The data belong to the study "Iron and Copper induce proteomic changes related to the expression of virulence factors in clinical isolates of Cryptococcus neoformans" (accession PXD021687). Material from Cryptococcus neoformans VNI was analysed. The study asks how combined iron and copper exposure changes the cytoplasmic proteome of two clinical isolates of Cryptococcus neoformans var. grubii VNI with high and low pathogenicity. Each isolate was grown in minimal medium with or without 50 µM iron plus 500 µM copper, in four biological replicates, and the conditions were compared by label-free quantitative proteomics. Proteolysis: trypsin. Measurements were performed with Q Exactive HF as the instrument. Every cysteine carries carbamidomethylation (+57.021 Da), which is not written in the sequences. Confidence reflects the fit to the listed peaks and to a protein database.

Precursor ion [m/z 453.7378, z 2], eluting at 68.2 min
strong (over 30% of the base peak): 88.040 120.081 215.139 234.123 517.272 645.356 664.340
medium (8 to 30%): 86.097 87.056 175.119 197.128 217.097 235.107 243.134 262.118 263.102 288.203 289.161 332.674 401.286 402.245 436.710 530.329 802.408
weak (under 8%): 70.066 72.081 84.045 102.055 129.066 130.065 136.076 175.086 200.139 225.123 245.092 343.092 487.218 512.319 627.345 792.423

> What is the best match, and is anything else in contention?
EIFDLNR
Confidence: 99%
Close rivals: nothing close

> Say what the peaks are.
immonium F = 120.081 | a2 = 215.139 | immonium D = 88.040 | y5 = 664.340 | y4 = 517.272 | immonium L/I = 86.097 | y3 = 402.245 | y1 = 175.119 | internal FD = 263.102 | internal FD-CO = 235.107 | immonium N = 87.056 | y2 = 289.161 | b2 = 243.134 | y5++ = 332.674 | a1 = 102.055 | b2-H2O = 225.123 | b4-H2O = 487.218 | immonium E-H2O = 84.045

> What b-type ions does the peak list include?
b2.

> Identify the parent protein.
Endopolyphosphatase (CNAG_07629, J9VMD9), residues 175 to 181.

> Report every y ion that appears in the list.
y1, y2, y3, y4 and y5.